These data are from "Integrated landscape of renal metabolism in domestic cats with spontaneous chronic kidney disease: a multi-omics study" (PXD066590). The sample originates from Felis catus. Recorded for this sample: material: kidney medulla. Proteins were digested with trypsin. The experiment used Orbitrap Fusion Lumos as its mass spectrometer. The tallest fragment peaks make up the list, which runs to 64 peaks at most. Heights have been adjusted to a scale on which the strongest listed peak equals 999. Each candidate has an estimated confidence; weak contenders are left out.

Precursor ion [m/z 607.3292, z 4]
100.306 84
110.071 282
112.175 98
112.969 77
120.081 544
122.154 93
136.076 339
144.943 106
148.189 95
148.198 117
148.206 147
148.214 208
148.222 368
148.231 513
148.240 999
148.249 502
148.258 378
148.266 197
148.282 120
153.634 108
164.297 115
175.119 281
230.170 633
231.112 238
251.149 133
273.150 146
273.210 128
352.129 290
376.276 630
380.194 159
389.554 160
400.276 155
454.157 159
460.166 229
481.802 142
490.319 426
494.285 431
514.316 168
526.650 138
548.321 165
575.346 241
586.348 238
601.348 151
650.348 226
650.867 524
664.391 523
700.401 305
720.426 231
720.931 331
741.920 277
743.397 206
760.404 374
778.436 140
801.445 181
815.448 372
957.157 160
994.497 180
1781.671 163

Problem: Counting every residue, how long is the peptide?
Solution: A total of 15 residues.

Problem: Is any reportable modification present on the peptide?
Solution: Yes. Mods: a TMT 6/10/11-plex tag on the N-terminus, a TMT 6/10/11-plex tag on K7, carbamidomethylation on C13 and a TMT 6/10/11-plex tag on K15.

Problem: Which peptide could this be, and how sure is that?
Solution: [TMT6plex]-AVNDQGK[TMT6plex]EVTEFC[Carbamidomethyl]NK[TMT6plex], 0.99

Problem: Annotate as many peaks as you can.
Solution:
tag ion	230.170
y1	376.276
F immonium	120.081
b8^2	650.867
y2	490.319
b11^2	815.448
b9^2	700.401
b10-H2O^2	741.920
b7^2	586.348
y3	650.348
b3	514.316
b2	400.276
a1	273.210

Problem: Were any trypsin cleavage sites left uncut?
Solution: Number missed: 1, directly after K7.

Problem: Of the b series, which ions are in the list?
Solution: b2, b3, b7, b8, b9 and b11.

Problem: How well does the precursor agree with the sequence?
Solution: From the calculated m/z, 607.3293, an error of -0.1 ppm follows.